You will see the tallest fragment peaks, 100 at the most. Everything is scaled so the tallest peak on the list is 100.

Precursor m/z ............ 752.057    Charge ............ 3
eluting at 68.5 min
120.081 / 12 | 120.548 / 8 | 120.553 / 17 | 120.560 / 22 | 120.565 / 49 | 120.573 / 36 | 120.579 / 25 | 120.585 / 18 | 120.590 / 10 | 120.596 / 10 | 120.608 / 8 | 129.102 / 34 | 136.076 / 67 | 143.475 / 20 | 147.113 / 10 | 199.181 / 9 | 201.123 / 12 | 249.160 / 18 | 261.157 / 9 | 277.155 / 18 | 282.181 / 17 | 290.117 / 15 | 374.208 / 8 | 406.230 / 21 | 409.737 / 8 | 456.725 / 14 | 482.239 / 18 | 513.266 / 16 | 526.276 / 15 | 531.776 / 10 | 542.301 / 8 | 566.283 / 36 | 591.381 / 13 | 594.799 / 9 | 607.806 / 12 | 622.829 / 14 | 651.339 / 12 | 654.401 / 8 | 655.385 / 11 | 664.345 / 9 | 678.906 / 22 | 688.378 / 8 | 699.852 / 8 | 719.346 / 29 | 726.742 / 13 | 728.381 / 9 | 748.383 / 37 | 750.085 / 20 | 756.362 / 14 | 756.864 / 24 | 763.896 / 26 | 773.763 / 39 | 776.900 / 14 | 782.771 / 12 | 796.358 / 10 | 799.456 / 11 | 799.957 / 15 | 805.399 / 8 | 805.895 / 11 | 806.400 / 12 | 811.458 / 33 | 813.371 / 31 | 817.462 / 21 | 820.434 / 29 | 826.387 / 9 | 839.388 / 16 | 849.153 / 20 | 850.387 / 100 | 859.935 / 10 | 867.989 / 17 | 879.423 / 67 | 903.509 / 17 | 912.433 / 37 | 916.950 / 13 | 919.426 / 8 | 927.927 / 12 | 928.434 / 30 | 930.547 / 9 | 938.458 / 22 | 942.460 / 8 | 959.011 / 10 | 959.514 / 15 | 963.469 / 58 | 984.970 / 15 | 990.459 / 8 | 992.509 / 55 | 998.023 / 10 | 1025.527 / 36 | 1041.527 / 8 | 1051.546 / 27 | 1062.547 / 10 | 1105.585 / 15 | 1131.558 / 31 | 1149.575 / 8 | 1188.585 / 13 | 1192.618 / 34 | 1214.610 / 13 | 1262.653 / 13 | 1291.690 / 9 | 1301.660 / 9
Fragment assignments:
y1	147.11
y4	406.23
y7	748.38
y8	879.42
y9	992.51
y10	1105.59
y11	1192.62
y12	1291.69
b6	719.35
b7	850.39
b8	963.47
b8^2+	482.24
b9	1062.55
b9^2+	531.78
b10	1149.58
b11	1262.65
b12^2+	688.38
y2-NH3	201.12
b10-H2O	1131.56
b10-H2O^2+	566.28
b11-H2O^2+	622.83
a2	129.10
imm(Y)	136.08
Interpretation: GVRD[+57.0215]YAMIVSLLMNEVTSAK
ID confidence: 45%
Alternatives: [+57.0215]-GVRDYAMIVSLLMNEVTSAK (prob. 5%)
Observed mass: 2253.149 Da

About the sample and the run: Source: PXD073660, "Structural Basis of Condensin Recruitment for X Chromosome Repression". The sample originates from Caenorhabditis elegans. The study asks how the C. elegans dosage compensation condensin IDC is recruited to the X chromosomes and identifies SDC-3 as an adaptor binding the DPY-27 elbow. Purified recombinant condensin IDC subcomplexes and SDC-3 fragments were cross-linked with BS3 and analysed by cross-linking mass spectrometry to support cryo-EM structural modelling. Conditions of this sample: treatment: BS3 cross-linking; dose: 0.5 mM BS3; extract: in-gel trypsin digest of cross-linked bands. Proteins were digested with trypsin. MS instrument: Orbitrap Ascend.